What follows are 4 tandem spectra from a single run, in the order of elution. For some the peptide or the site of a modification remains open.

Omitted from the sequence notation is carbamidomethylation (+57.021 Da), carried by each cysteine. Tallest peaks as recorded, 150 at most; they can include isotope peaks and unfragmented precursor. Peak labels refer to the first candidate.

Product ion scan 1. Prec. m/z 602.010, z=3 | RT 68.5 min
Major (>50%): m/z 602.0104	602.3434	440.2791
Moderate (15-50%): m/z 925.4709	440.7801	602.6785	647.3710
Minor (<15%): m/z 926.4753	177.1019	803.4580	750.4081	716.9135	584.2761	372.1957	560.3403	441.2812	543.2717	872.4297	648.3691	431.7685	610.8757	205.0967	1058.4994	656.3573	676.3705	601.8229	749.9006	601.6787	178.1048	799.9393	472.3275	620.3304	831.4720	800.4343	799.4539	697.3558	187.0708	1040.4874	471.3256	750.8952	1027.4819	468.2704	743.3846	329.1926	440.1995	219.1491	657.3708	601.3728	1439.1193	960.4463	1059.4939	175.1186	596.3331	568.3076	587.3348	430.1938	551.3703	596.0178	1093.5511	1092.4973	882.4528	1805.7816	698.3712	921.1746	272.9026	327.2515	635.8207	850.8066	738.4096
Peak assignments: y1 +R at 175.1186 | y3 +PG at 329.1926 | y8²⁺ at 440.2791 | y11²⁺ +IID at 610.8757 | y13²⁺ +PD at 716.9135 | b3 +TNR at 372.1957 | b5 +PD at 584.2761 | b6 +I at 697.3558 | b8 +ID at 925.4709 | b10 +PA at 1093.5511 | b13²⁺ +ILR at 738.4096 | y4-NH3 at 468.2704 | y8-NH3²⁺ at 431.7685 | precursor-NH3³⁺ at 596.3331 | precursor³⁺ at 602.0104 | y8²⁺ 13C at 440.7801 | y8²⁺ 13C2 at 441.2812 | precursor³⁺ 13C at 602.3434 | precursor³⁺ 13C2 at 602.6785 | b8 13C at 926.4753
Match: TNRPDIIDPAILRPGR (75%); alternatively TNRPDLLDPALLRPGR (10%); alternatively TNRPDILDPALLRPGR (5%)
The I/L forms fit the peaks equally well.
Precursor neutral mass: 1803.008 Da

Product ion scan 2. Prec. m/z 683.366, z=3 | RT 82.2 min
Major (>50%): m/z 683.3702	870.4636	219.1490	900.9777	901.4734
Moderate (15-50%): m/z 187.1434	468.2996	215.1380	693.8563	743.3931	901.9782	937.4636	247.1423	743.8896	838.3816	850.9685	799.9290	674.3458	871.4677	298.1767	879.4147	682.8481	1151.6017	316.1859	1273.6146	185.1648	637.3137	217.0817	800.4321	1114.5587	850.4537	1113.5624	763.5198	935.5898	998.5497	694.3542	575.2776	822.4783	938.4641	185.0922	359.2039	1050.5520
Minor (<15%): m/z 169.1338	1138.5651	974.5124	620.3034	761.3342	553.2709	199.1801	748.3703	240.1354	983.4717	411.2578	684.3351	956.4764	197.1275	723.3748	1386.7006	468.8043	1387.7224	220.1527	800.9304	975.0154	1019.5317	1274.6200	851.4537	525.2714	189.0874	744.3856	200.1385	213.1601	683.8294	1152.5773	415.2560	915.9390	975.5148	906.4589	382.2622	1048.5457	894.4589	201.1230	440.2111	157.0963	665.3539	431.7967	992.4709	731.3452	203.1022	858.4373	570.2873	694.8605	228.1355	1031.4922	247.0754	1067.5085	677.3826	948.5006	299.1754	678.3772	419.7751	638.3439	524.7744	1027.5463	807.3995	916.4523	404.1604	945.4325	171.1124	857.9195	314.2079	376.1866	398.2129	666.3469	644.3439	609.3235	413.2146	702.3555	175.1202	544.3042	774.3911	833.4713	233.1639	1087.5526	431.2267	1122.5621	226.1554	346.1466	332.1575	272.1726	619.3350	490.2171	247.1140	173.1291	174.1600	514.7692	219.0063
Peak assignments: y1 +R at 175.1202 | y2 +P at 272.1726 | y3 +S at 359.2039 | y5 +SE at 575.2776 | y6 +V at 674.3458 | y8 +PV at 870.4636 | y9 +K at 998.5497 | y11 +CD at 1273.6146 | y11²⁺ at 637.3137 | y12 +L at 1386.7006 | y12²⁺ at 693.8563 | y13²⁺ +V at 743.3931 | y14²⁺ +L at 799.9290 | y15²⁺ +T at 850.4537 | y16²⁺ +T at 900.9777 | y17²⁺ +F at 974.5124 | b2 +VF at 247.1423 | b4-H2O at 431.2267 | b5-H2O at 544.3042 | b12-H2O²⁺ at 678.3772 | a2 at 219.1490 | int. TTL-H2O at 298.1767 | int. TLV at 314.2079 | int. TTL at 316.1859 | int. CDK at 404.1604 | int. TTLV at 415.2560 | a2 13C at 220.1527 | y12²⁺ 13C at 694.3542 | y12²⁺ 13C2 at 694.8605 | y13²⁺ 13C at 743.8896 | y13²⁺ 13C2 at 744.3856 | y14²⁺ 13C at 800.4321 | y14²⁺ 13C2 at 800.9304 | y8 13C at 871.4677 | y16²⁺ 13C at 901.4734 | y16²⁺ 13C2 at 901.9782 | y17²⁺ 13C at 975.0154 | y17²⁺ 13C2 at 975.5148 | y11 13C at 1274.6200
Match: VFTTLVLCDKPVVSESPR selected as M+1 (99%)
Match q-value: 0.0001; Precursor neutral mass: 2047.076 Da (M+1 peak)

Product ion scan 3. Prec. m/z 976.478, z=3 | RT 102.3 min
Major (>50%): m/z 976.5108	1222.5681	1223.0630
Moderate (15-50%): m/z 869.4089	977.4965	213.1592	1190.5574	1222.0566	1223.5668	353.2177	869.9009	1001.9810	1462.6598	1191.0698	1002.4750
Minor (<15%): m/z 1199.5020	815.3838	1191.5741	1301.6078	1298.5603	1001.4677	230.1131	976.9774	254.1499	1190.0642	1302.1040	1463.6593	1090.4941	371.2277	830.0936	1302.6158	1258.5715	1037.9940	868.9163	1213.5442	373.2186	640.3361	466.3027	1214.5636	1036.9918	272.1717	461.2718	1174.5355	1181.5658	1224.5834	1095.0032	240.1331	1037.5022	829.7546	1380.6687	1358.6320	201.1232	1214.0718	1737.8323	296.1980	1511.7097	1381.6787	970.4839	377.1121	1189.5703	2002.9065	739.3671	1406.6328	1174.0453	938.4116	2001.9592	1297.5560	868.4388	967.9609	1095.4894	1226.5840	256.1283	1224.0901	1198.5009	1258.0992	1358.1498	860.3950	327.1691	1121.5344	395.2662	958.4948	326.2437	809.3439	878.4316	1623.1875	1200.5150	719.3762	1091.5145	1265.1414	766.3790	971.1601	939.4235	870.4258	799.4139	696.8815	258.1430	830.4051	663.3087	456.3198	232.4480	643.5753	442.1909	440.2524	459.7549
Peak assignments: nothing assigned
Match: unknown
Precursor neutral mass: 2926.412 Da

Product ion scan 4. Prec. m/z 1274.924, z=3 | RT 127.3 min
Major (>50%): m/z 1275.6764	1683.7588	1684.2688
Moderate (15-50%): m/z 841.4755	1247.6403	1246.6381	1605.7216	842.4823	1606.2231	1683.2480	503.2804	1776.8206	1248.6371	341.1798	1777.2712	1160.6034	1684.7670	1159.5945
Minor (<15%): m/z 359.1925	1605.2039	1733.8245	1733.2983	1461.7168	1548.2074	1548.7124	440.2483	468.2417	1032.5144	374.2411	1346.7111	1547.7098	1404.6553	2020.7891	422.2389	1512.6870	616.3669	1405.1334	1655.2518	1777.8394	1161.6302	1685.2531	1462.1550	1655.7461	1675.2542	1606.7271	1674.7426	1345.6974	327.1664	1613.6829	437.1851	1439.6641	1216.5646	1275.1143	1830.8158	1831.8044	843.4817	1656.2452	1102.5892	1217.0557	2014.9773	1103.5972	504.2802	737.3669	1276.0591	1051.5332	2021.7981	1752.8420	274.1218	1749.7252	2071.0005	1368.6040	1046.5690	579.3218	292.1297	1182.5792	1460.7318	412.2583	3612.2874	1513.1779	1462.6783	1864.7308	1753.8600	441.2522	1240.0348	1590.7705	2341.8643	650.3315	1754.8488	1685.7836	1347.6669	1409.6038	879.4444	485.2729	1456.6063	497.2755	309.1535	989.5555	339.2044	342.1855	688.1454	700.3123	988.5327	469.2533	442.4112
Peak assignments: nothing assigned
Match: no confident match
Precursor neutral mass: 3821.750 Da

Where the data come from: Sampled organism(s): Cricetulus griseus. The study asks how lowering culture temperature changes the proteome of a monoclonal antibody-producing CHO-K1 cell line. Shake-flask cultures were grown at 37 °C, and after 48 h some flasks were shifted to 31 °C while the others stayed at 37 °C. Cells were sampled for label-free LC-MS/MS proteomics. Cells were lysed in RIPA buffer with sonication, then digested with trypsin by semi-automated SP3. Peptides were separated by nano C18 reversed-phase LC with a 150 min gradient and analysed by Orbitrap DDA (top 20 HCD) in positive mode. Conditions of this sample: strain: CHO-K1 (monoclonal antibody producing); material: cells; medium: SFM-II; treatment: 37 °C (no shift). Protease for the digest: trypsin. How were the spectra acquired? On Orbitrap Eclipse, using HCD.